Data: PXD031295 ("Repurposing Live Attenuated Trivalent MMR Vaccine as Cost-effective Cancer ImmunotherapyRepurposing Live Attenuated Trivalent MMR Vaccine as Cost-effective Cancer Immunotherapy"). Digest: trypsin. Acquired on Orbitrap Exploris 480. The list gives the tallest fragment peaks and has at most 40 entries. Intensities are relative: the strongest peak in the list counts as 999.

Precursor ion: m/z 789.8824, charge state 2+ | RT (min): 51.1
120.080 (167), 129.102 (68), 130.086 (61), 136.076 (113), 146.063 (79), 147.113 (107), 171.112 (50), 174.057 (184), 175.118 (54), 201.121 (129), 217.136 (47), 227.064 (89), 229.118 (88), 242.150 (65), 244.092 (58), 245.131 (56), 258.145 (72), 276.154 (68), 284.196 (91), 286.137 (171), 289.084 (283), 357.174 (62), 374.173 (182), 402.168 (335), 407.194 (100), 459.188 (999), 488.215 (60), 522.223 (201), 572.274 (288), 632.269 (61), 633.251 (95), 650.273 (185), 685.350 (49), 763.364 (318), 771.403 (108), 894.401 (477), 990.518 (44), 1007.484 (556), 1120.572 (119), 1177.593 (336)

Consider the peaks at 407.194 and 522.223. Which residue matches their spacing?
The distance between the peaks is 115.029, which fits the residue mass of aspartate (D), 115.027.

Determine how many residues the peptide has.
Number of residues: 13.

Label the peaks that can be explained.
| m/z | ion |
|---|---|
| 147.113 | y1 +K |
| 276.154 | y2 +E |
| 407.194 | y3 +M |
| 522.223 | y4 +D |
| 650.273 | y5 +Q |
| 763.364 | y6 +L |
| 894.401 | y7 +M |
| 1007.484 | y8 +L |
| 1120.572 | y9 +L |
| 1177.593 | y10 +G |
| 174.057 | b1 +(+42.01)-M |
| 289.084 | b2 +D |
| 402.168 | b3 +L |
| 459.188 | b4 +G |
| 572.274 | b5 +L |
| 685.350 | b6 +L |
| 129.102 | y1-H2O |
| 130.086 | y1-NH3 |
| 258.145 | y2-H2O |
| 632.269 | y5-H2O |
| 633.251 | y5-NH3 |
| 146.063 | a1 |
| 374.173 | a3 |
| 171.112 | internal-LG |
| 201.121 | internal-DL-CO |
| 217.136 | internal-LM-CO |
| 229.118 | internal-DL |
| 242.150 | internal-LQ |
| 244.092 | internal-QD |
| 245.131 | internal-LM |
| 284.196 | internal-LGL |
| 286.137 | internal-DLG |
| 357.174 | internal-LQD |
| 488.215 | internal-MLQD |

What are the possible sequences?
(+42.01)-MDLGLLMLQDMEK, 99%

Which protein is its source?
N-acylglucosamine 2-epimerase (Renbp, A0A8Z1SL50), residues 2 to 14.